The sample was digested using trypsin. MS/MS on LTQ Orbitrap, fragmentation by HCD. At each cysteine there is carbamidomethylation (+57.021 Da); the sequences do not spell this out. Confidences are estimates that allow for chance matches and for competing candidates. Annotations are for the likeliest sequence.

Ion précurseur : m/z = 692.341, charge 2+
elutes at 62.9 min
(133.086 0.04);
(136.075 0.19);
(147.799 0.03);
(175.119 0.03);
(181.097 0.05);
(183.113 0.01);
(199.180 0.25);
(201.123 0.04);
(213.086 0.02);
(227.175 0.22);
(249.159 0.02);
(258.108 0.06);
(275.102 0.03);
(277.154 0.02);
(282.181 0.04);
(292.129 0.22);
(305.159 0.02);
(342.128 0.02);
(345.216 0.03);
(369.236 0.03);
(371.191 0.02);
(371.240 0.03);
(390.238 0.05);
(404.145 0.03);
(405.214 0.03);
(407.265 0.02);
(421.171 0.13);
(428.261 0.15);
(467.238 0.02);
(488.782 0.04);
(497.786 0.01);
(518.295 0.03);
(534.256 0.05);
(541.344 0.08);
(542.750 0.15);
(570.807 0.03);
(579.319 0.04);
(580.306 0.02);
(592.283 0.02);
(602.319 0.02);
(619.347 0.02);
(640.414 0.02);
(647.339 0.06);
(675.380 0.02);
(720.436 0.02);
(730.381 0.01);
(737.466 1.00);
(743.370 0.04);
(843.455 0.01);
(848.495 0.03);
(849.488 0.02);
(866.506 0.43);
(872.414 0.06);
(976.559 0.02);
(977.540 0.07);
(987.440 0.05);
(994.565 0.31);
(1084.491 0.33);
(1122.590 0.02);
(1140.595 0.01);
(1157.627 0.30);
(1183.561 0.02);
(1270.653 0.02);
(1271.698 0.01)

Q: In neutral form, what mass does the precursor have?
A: The expression (m/z − 1.00728) × 2 evaluates to 1382.667 Da.

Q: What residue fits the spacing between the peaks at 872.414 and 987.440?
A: Delta = 115.026; match: aspartate (D) (residue mass 115.027).

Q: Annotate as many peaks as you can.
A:
- y_1, 175.12
- y_4, 580.31
- y_5, 743.37
- y_6, 872.41
- y_7, 987.44
- y_8, 1084.49
- y_8(2+), 542.75
- y_9, 1183.56
- y_9(2+), 592.28
- b_2, 201.12
- b_2-18, 183.11
- b_3-18, 282.18
- immonium Y, 136.08

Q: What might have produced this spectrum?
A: LSVPDEYLYER (99%)

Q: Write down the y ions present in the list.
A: y1, y4, y5, y6, y7, y8 and y9.

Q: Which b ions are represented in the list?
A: b2.